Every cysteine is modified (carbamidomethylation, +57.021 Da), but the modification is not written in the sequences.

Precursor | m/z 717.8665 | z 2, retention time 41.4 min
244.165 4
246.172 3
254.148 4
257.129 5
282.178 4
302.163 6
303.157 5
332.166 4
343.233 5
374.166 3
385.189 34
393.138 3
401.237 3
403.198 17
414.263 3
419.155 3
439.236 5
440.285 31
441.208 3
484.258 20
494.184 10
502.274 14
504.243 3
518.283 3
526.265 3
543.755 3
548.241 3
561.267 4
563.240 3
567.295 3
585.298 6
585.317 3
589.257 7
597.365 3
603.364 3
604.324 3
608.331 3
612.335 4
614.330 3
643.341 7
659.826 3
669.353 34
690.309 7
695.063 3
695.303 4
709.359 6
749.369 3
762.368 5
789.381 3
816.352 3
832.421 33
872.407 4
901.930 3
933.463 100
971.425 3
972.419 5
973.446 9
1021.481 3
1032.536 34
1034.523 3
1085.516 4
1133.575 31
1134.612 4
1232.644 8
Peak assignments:
| m/z | ion |
|---|---|
| 244.17 | y2+ |
| 343.23 | y3+ |
| 440.29 | y4+ |
| 612.34 | y6+ |
| 669.35 | y7+ |
| 832.42 | y8+ |
| 933.46 | y9+ |
| 1032.54 | y10+ |
| 1133.58 | y11+ |
| 567.30 | y11++ |
| 1232.64 | y12+ |
| 403.20 | b4+ |
| 502.27 | b5+ |
| 643.34 | y13-H2O++ |
| 385.19 | b4-H2O+ |
| 484.26 | b5-H2O+ |
| 585.30 | b6-H2O+ |
| 709.36 | precursor-NH3++ |
| 393.14 | internal YGGD |
| 401.24 | internal VTVT |
Candidates, best first: {"MAVTVTYGGDPVPK": 0.99}
PTMs: none
Monoisotopic mass: 1433.7225 Da
Share of listed intensity explained: 70%
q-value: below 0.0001
From protein: Filamin-C (FLNC, Q14315)
Taxon: Homo sapiens
Residues the ladder does not order: M1-A2, G9-D10, P13-K14

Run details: Sample organism: Homo sapiens. Recorded for this sample: material: esophagogastric junction tissue. The peptides result from digestion with trypsin. Data were collected on autoflex.